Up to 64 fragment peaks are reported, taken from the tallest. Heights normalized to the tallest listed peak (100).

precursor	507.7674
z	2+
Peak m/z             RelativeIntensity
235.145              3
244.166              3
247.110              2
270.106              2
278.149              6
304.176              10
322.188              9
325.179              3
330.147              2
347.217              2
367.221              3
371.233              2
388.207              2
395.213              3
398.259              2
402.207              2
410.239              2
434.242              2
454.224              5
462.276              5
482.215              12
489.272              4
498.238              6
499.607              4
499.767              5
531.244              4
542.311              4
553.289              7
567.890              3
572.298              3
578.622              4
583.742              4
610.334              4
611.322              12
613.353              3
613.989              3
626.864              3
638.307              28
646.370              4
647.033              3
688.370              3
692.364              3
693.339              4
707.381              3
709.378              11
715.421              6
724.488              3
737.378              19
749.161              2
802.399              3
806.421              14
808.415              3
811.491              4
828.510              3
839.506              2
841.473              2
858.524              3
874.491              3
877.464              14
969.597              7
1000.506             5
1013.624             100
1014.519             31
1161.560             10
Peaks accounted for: 278.149 is y2, 304.176 is b3-H2O, 322.188 is b3, 434.242 is y4, 454.224 is a4, 482.215 is b4, 638.307 is b6, 693.339 is y6, 709.378 is a7, 737.378 is b7, 806.421 is y7, 877.464 is y8, 1014.519 is precursor
Leading candidate: HALC(cam)VGVMK (99%)
Modified residues: carbamidomethylation on C4
Elemental formula: C43H75N13O11S2
Precursor error: +5.1 ppm
Bond coverage: 7 of 8
Measured neutral mass: 1013.520 Da
Order not shown by the fragments: M8-K9

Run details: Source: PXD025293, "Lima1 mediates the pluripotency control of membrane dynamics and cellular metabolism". The sample under study is from Mus musculus. Experimental condition: treatment: proximity-dependent biotinylation of Lima1 interactors; extract: anti-biotin antibody enrichment of biotinylated peptides. Cleaved with trypsin. Acquired on timsTOF Pro. The software merged each recognised isotope cluster into one peak at charge 1.